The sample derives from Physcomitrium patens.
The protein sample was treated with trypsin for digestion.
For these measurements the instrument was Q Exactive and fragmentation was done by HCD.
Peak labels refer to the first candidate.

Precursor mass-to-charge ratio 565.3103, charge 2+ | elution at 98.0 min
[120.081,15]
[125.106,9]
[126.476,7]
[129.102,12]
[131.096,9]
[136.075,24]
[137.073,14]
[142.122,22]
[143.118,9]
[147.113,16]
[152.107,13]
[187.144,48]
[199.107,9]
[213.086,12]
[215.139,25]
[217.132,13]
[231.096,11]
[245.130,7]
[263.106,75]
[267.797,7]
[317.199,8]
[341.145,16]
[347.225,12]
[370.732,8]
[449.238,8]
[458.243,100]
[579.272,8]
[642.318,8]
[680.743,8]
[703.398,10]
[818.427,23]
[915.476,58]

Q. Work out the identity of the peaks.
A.
y1-H2O	129.10
y1	147.11
a2	187.14
int. TP	199.11
int. PD	213.09
b2	215.14
int. PDQ	341.15
y3	347.23
y8-H2O++	449.24
y8++	458.24
y6	703.40
y7	818.43
y8	915.48

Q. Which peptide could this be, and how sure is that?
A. LTPDQVESLK
Certainty: 99%

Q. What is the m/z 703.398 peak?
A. The signal at m/z 703.398 corresponds to y6, namely the last 6 residues (QVESLK), charge 1+.

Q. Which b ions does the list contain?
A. b2.

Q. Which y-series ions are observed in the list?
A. y1, y3, y6, y7 and y8.

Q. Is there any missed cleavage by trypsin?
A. Zero.